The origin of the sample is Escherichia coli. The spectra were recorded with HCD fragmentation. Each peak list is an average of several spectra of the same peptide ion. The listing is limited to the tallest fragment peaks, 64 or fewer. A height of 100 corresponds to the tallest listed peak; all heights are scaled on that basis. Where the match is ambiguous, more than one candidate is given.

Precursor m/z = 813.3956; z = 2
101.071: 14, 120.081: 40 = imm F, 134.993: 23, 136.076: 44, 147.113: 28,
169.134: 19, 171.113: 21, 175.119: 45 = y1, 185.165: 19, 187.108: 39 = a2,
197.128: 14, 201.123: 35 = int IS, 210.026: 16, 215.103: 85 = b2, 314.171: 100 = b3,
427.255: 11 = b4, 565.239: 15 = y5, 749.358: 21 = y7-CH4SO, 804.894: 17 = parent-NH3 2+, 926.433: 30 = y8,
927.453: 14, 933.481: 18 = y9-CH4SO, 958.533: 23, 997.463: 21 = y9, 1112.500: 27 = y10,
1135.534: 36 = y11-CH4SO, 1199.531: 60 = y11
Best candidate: DVVISDALTFM(ox)AGDR (99%)
Calculated mass: 1624.7767 Da; Backbone bonds with an ion: 8 of 14; Order not fixed by the main ion series: D1-V2, L8-F10, M11-D14